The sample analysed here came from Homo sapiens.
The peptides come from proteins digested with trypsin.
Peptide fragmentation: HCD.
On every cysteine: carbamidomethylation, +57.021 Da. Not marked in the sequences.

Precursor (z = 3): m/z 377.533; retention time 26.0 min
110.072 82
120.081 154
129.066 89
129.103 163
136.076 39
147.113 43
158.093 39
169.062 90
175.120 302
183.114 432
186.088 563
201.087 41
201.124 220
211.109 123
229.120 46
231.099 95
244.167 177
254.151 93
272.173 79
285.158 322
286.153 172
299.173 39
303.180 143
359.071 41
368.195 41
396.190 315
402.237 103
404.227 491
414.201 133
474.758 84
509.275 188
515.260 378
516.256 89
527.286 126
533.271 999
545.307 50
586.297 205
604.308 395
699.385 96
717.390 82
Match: EVGQLAETQR
P(correct): 0.99
Alternatives: nothing close
Mods: none; Source protein: Progonadoliberin-1 (GNRH1, P01148); Protein positions: 51-60; Stretches of unproven order: E1-V2, G3-Q4
Marked peaks: y1-17 at 158.093, y1 at 175.120, int. GQ at 186.088, int. AE at 201.087, a2 at 201.124, b2-18 at 211.109, b2 at 229.120, int. ET at 231.099, int. VGQ at 285.158, y2-17 at 286.153, int. GQL at 299.173, y2 at 303.180, b4-18 at 396.190, y3 at 404.227, b4 at 414.201, b5-18 at 509.275, y4-18 at 515.260, b5 at 527.286, y4 at 533.271, y5-18 at 586.297, y5 at 604.308, y6-18 at 699.385, y6 at 717.390